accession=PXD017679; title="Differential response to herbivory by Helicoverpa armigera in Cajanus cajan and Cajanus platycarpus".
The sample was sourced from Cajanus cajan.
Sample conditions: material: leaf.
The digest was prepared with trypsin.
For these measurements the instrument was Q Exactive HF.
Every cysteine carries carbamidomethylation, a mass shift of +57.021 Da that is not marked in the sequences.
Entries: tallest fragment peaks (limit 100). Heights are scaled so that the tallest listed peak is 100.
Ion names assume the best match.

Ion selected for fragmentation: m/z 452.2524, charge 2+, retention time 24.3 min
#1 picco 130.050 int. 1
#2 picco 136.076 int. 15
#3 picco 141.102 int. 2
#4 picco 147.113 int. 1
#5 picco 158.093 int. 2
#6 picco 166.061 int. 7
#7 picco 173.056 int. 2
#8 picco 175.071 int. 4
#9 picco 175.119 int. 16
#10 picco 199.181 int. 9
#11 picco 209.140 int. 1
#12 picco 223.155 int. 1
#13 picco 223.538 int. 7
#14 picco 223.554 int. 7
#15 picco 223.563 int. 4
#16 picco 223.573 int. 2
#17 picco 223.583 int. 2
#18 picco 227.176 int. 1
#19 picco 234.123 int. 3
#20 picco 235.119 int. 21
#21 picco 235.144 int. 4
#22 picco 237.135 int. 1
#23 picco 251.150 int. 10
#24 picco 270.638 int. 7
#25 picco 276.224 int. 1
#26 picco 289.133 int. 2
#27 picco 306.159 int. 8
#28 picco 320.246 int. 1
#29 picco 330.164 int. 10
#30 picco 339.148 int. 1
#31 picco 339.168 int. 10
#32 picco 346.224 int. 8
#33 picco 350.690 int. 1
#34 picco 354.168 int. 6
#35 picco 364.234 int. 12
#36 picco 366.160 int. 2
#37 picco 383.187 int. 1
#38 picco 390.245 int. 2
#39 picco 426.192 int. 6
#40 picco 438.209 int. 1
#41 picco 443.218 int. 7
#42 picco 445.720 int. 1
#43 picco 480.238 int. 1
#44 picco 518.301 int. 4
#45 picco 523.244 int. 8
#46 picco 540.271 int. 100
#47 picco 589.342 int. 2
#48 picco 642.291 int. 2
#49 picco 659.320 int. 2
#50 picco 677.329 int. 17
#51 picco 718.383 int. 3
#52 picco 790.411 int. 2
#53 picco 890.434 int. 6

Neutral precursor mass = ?
Take the m/z, subtract 1.00728, multiply what remains by 2, and you get 902.490 Da.

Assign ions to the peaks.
{"y1": 175.119, "y2": 306.159, "y3": 443.218, "y4": 540.271, "y4^2": 270.638, "y5": 677.329, "y5^2": 339.168, "y6": 790.411, "b2": 227.176, "b3": 364.234, "y1-NH3": 158.093, "y2-NH3": 289.133, "y3-NH3": 426.192, "y4-NH3": 523.244, "b3-H2O": 346.224, "a2": 199.181, "LH-CO internal": 223.155, "HP internal": 235.119, "LH internal": 251.150, "PHM internal": 366.160}

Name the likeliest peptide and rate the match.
{"LLHPHMR": "99%"}

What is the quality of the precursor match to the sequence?
The theoretical m/z is 452.2527, which gives an error of -0.7 ppm.

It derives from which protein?
Lipoxygenase (KK1_025168, A0A151SDZ8), residues 597 to 603 (not unique: other genes encoding it, 2).

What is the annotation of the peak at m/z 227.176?
The peak at m/z 227.176 comes from b2, that is, the first 2 residues (LL), charge 1+.